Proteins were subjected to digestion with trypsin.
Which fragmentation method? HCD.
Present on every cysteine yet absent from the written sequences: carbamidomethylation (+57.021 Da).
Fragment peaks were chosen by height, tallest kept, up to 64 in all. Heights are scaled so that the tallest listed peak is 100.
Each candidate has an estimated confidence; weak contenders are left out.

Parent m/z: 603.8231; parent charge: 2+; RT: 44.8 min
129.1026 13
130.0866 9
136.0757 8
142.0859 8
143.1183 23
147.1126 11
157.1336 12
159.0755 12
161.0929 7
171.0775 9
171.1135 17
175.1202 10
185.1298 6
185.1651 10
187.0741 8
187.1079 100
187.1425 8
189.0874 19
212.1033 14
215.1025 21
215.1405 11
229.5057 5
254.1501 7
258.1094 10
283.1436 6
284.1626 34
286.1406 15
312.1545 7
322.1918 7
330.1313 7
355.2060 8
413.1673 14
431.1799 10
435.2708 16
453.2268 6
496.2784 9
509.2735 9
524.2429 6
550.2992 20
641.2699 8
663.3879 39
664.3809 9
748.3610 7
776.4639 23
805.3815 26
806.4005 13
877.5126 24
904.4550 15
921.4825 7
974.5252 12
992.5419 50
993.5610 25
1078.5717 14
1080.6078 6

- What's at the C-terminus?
  R, arginine.

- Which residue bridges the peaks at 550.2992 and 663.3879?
  Spacing 113.0887 -> leucine or isoleucine (L/I), residue mass 113.0841.

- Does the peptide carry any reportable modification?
  None.

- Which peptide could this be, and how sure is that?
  {"DVDTLLDIFR": 0.99}

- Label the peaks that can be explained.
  {"175.1202": "y1", "322.1918": "y2", "435.2708": "y3", "550.2992": "y4", "663.3879": "y5", "776.4639": "y6", "877.5126": "y7", "992.5419": "y8", "215.1025": "b2", "330.1313": "b3", "431.1799": "b4", "974.5252": "y8-H2O", "413.1673": "b4-H2O", "187.1079": "a2", "187.1425": "int TL-CO", "215.1405": "int TL"}
Likely also present: STLVGHDTFTK [z=2] - y1 147.1126, b2 189.0874, y4 496.2784, y6 748.3610, y7 805.3815, y8 904.4550